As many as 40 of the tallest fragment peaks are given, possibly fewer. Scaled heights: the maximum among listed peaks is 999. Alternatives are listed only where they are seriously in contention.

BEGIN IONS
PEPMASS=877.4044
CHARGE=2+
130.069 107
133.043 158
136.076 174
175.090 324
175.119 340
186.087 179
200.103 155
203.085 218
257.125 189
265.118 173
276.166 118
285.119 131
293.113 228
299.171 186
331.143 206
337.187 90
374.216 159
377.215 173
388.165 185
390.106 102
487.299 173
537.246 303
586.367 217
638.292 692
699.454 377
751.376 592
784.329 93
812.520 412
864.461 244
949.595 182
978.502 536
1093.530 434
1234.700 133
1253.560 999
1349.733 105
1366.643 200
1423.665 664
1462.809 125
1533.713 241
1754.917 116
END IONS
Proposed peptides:
1. MAQGLC(+57.02)DNLLTC(+57.02)TTR (prob. 99%)
Elemental formula: C69H120N22O25S3
Calculated monoisotopic mass: 1752.7957 Da
Mass error: -0.8 ppm
Explained intensity: 71%
Bonds covered: 13 of 14
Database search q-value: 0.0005
Protein match: Phosphopantothenoylcysteine decarboxylase (LOC118268828, A0A2H1WRW2)
Taxon: Spodoptera frugiperda
Fragment assignments: Imm-C(cam) = 133.043 | a(2) = 175.090 | y(1) = 175.119 | internal QG = 186.087 | internal AQ = 200.103 | b(2) = 203.085 | internal AQG = 257.125 | y(2) = 276.166 | internal QGL = 299.171 | b(3) = 331.143 | y(3) = 377.215 | b(4) = 388.165 | internal C(+57.02)DN = 390.106 | y(4) = 537.246 | y(5) = 638.292 | y(6) = 751.376 | y(7) = 864.461 | y(8) = 978.502 | y(9) = 1093.530 | y(10) = 1253.560 | y(11) = 1366.643 | y(12) = 1423.665 | y(13)-H2O = 1533.713

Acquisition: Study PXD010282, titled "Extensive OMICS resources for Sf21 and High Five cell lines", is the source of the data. Species listed for the study: Spodoptera frugiperda and Trichoplusia ni. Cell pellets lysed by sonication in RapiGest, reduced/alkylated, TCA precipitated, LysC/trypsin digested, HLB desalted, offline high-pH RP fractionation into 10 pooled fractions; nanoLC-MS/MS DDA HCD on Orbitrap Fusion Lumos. Sample details: strain: Sf21; material: cells; extract: tryptic peptides, high pH reversed-phase prefractionated; method: MaxQuant Andromeda peak list, HCD FTMS. Digested with trypsin. Peaks come from MaxQuant's processed lists, in which most multiply charged fragments are given as 1+.